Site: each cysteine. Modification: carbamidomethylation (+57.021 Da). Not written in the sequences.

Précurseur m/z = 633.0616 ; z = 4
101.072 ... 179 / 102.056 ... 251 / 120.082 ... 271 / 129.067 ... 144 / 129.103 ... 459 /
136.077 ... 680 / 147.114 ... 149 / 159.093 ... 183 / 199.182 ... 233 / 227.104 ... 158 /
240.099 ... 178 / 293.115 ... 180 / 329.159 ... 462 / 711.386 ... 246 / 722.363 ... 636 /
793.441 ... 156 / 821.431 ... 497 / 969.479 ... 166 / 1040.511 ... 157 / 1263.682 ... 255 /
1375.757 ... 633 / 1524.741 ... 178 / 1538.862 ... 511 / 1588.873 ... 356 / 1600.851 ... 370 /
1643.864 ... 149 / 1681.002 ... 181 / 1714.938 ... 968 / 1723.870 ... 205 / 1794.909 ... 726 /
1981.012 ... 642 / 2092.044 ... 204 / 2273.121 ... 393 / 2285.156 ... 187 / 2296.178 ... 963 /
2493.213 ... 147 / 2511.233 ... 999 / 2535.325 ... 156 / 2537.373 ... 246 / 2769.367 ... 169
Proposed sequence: QQYESVAAKNLQEAEEWYKSK (0.90)
Formula: C112H169N29O38
Calculated monoisotopic mass: 2528.2183 Da
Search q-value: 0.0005
Neutral mass: 2528.217 Da
Peak labels: 147.114 (y1 +K) | 711.386 (y5) | 969.479 (y7 +EE) | 1040.511 (y8 +A) | 1524.741 (y12) | 1723.870 (y14 +AK) | 1794.909 (y15 +A) | 1981.012 (y17 +SV) | 2273.121 (y19 +YE) | 129.103 (y1-H2O) | 2092.044 (y18-H2O) | 240.099 (b2-NH3) | 101.072 (a1) | 102.056 (immonium E) | 136.077 (immonium Y) | 159.093 (immonium W)

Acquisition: The study covers Homo sapiens and Mus musculus. Experimental condition: method: HCD, Orbitrap MS/MS peak list (MaxQuant). Proteins were subjected to digestion with trypsin. Fragment m/z values are singly charged equivalents where a charge could be assigned, and as recorded otherwise.